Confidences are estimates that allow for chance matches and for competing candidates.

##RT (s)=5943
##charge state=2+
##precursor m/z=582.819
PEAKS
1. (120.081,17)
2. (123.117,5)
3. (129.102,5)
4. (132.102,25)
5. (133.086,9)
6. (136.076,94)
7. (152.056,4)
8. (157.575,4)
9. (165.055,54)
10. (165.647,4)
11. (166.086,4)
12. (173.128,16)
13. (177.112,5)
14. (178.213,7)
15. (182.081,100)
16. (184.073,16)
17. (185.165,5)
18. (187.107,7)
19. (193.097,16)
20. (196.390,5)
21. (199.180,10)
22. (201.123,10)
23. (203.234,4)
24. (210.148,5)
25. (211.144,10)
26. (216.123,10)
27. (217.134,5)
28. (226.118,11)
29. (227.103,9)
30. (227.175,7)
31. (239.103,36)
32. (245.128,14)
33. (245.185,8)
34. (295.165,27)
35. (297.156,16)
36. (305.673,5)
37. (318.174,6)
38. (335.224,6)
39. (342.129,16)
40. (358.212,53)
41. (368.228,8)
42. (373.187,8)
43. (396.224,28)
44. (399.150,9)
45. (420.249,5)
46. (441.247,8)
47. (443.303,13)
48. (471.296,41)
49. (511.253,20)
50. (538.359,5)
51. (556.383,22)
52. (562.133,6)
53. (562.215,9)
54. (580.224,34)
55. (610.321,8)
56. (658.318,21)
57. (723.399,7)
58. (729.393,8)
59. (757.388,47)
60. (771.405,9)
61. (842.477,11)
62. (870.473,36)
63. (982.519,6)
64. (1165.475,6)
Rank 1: FPQAVDVLLY, 99%
Mods: none
Molecular formula: C57H85N11O15
Intensity explained: 44%
Stretches of unproven order: F1-P2, A4-D6
Annotation: 182.081 (y1) | 136.076 (imm Y) | 757.388 (b7) | 870.473 (b8) | 396.224 (internal PQAV) | 295.165 (y2) | 658.318 (b6) | 511.253 (internal PQAVD) | 120.081 (imm F) | 297.156 (internal PQA) | 245.128 (b2) | 842.477 (a8) | 729.393 (a7) | 610.321 (internal PQAVDV) | 373.187 (b3) | 217.134 (a2)
Apparently also in the isolation window: LPFLLPEDGY [z=2] - 211.144 (b2) | 239.103 (y2) | 358.212 (b3) | 471.296 (b4) | 580.224 (y5) | 982.519 (b9)

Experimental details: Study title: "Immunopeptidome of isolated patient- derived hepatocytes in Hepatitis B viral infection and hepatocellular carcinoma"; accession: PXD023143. Biological source: Homo sapiens. HLA-I immunoprecipitation from isolated hepatocytes; peptides eluted with 0.15% TFA, 10 kDa filtered, C18/HLB desalted; nanoLC (50 cm C18, 2 h gradient) on Orbitrap Fusion Lumos, positive mode, DDA with HCD fragmentation. The sample: extract: HLA-I bound peptides (immunoprecipitation). No enzymatic digestion preceded the measurement of these peptides. Spectra were acquired by HCD fragmentation; the instrument was Orbitrap Fusion Lumos.